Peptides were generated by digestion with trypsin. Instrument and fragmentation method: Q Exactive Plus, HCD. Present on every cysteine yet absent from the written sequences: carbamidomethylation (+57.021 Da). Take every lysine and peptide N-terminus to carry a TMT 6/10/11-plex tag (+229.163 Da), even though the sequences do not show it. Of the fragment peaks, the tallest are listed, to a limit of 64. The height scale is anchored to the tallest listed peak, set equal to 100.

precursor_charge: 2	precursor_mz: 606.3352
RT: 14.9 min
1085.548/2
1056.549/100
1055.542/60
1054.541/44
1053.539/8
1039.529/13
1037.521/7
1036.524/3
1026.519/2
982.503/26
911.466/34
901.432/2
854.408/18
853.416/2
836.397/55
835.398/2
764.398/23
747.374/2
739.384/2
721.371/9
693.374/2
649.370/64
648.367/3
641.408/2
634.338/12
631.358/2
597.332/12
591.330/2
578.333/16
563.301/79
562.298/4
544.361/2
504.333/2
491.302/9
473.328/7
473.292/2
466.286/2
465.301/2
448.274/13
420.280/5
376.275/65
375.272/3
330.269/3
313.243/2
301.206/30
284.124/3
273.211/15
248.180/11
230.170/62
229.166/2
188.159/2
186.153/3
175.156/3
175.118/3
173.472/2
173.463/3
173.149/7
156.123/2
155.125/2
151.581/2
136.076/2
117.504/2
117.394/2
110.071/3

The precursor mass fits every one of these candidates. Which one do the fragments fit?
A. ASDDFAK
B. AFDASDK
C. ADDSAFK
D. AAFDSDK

The peptide is AFDASDK (B). Ion matches (b and y): 4 for A, 12 for B, 4 for C and 9 for D.

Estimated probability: 99%
Identified fragments: cleaved tag at 230.170, a1 at 273.211, b1 at 301.206, y1 at 376.275, a2 at 420.280, b2 at 448.274, y2-H2O at 473.292, y2 at 491.302, b3 at 563.301, y3 at 578.333, precursor-H2O(2+) at 597.332, y4-H2O at 631.358, b4 at 634.338, y4 at 649.370, a5 at 693.374, b5 at 721.371, y5-NH3 at 747.374, y5 at 764.398, b6 at 836.397, y6 at 911.466